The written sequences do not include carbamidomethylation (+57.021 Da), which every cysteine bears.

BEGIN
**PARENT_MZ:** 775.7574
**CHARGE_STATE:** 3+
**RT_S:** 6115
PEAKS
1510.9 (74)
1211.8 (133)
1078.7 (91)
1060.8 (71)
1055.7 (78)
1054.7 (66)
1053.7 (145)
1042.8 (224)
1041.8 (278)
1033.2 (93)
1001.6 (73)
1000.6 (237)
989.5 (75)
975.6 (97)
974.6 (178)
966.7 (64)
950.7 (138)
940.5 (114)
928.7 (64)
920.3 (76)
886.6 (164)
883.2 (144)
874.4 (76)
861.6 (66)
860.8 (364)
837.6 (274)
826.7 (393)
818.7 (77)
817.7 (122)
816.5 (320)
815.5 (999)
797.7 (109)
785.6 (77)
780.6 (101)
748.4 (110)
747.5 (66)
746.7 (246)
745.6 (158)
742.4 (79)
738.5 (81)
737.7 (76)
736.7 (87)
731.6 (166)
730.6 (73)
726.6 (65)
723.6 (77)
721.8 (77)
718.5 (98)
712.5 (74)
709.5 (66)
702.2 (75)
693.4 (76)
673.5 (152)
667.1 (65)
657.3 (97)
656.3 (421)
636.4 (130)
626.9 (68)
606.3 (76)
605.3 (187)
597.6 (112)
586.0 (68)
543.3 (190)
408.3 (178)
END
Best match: LGNFGAIGPIITGINAPIN[Deamidated]DLSR with an M+1 precursor
Estimated probability: 85%
Mods: deamidation on N19; Elemental formula: C104H170N28O32; Explained intensity: 52%; Bonds covered: 12 of 22; Source protein: Phosphate acetyltransferase (pta, Q600E9); Location: 273-295; Precursor neutral mass: 2324.250 Da (M+1 peak); Residues the ladder does not order: L1-A6, P9-I10, N19-R23
Fragment assignments:
| m/z | ion |
|---|---|
| 408.3 | y7++ |
| 543.3 | b6-NH3 |
| 586.0 | y11++ |
| 597.6 | b13-H2O++ |
| 605.3 | y5 |
| 606.3 | y5 iso1 |
| 636.4 | y12++ |
| 673.5 | b7 |
| 712.5 | b8-H2O |
| 718.5 | y6 |
| 730.6 | b8 |
| 746.7 | b16-H2O++ |
| 815.5 | y7 |
| 816.5 | y7 iso1 |
| 826.7 | y16++ |
| 860.8 | b18++ |
| 883.2 | y17++ |
| 886.6 | y8 |
| 940.5 | b10 |
| 966.7 | b20-H2O++ |
| 1000.6 | y9 |
| 1001.6 | y9 iso1 |
| 1053.7 | b11 |
| 1054.7 | b11 iso1 |
| 1211.8 | b13 |

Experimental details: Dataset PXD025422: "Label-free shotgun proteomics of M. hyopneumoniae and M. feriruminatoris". Species listed for the study: Mesomycoplasma hyopneumoniae 232 and Mycoplasma feriruminatoris. Experimental condition: strain: 232; material: cells; medium: Hayflick medium without glucose with 0.5% sodium pyruvate; time: 48 h growth. Digestion of the proteins employed trypsin. How were the spectra acquired? On LTQ Orbitrap Velos, using CID. Fragments were measured at unit resolution, so match them within 0.5 m/z.